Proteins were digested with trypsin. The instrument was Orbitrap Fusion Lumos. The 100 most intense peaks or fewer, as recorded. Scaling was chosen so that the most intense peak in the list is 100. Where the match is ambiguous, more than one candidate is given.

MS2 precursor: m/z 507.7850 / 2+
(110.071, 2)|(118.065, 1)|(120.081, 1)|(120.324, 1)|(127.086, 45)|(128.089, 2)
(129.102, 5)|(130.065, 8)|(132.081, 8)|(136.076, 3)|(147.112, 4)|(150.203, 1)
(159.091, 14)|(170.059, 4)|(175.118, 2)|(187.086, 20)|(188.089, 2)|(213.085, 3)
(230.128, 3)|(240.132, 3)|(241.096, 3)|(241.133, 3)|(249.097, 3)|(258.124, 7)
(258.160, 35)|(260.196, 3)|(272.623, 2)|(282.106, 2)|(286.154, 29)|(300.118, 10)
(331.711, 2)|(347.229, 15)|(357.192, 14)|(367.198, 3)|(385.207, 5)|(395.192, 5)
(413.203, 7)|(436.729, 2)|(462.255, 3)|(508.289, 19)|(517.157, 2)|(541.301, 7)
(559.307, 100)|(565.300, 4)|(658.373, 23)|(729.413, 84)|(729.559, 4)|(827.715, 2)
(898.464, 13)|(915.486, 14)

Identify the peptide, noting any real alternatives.
VWAVPDSLK
ID confidence: 99%

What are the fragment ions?
559.307 -> y5, 729.413 -> y7, 258.160 -> a2, 286.154 -> b2, 658.373 -> y6, 347.229 -> y3, 159.091 -> immonium W, 915.486 -> y8, 357.192 -> b3, 898.464 -> y8-17, 300.118 -> PDS internal, 258.124 -> WA internal, 541.301 -> y5-18, 413.203 -> PDSL internal, 129.102 -> y1-18, 147.112 -> y1, 213.085 -> PD internal, 260.196 -> y2, 230.128 -> WA-28 internal, 462.255 -> y4, 282.106 -> PDS-18 internal